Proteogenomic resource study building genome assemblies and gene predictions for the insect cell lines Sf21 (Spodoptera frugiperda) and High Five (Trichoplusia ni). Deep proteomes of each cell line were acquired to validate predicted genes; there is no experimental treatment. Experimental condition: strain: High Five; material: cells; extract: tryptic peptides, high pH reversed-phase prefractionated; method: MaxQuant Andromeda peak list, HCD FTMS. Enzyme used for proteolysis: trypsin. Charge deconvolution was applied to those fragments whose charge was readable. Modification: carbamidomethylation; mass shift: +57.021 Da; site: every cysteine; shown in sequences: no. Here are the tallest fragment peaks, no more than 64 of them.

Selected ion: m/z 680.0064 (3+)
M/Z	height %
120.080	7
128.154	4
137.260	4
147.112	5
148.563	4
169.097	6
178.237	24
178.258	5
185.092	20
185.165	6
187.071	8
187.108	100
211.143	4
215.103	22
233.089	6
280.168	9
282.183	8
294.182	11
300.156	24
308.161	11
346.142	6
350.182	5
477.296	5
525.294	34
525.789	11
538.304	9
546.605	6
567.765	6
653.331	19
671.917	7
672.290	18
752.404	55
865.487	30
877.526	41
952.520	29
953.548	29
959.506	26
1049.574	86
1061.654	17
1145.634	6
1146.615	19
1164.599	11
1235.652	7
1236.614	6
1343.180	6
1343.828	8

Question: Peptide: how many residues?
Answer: 19 residues long.

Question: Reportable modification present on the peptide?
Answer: Nope.

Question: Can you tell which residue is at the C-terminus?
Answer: The residue is lysine (K).

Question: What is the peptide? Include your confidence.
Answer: DVGDTTTLADPSIVDMLFK, probability 0.99

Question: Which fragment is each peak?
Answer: 120.080: immonium F; 147.112: y1; 185.092: internal PS; 187.071: internal AD; 187.108: a2; 215.103: b2; 294.182: y2; 300.156: internal LAD; 346.142: internal VDM; 525.294: y9^2; 538.304: y4; 653.331: y5; 672.290: b7-H2O; 752.404: y6; 865.487: y7; 952.520: y8; 1049.574: y9; 1164.599: y10; 1235.652: y11

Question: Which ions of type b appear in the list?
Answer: b2.